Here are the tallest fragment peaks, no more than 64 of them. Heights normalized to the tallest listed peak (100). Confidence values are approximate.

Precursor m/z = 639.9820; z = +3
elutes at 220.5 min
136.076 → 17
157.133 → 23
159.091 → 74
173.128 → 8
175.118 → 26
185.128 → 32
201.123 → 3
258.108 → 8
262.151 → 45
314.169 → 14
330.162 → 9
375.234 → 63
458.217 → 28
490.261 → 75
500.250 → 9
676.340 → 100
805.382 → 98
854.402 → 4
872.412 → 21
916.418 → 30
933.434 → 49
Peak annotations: 676.340 y5, 805.382 y6, 490.261 y4, 159.091 imm(W), 375.234 y3, 933.434 y7, 262.151 y2, 185.128 b2, 916.418 y7-NH3, 458.217 y7-H2O²⁺, 175.118 y1, 157.133 a2, 872.412 b8, 314.169 b3, 500.250 b4, 330.162 y5-NH3²⁺, 173.128 internal IS-CO, 258.108 internal QE, 854.402 b8-H2O, 201.123 internal IS
Interpretation: LAEWLDSGLQEWDISR
Certainty: 0.99
Modified residues: none
Chemical formula: C86H128N22O28
Theoretical neutral mass: 1916.9268 Da
Precursor mass error: -1.4 ppm
Explained intensity: 98%
From protein: Methionine--tRNA ligase (metG, Q88NV7)
Residues: 218-233
Species: Pseudomonas putida
Residues the ladder does not order: L1-A2, L5-G8

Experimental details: Taxonomy: Pseudomonas putida KT2440. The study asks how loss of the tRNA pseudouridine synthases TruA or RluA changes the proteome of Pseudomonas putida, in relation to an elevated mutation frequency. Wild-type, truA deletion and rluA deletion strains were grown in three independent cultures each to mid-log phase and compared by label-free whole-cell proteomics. Sample conditions: strain: PaW85 (KT2440 isogenic); material: whole cells; genotype: truA deletion; medium: M9 glucose + casamino acids; time: mid-log phase. The proteins underwent trypsin digestion. Recorded on LTQ Orbitrap XL.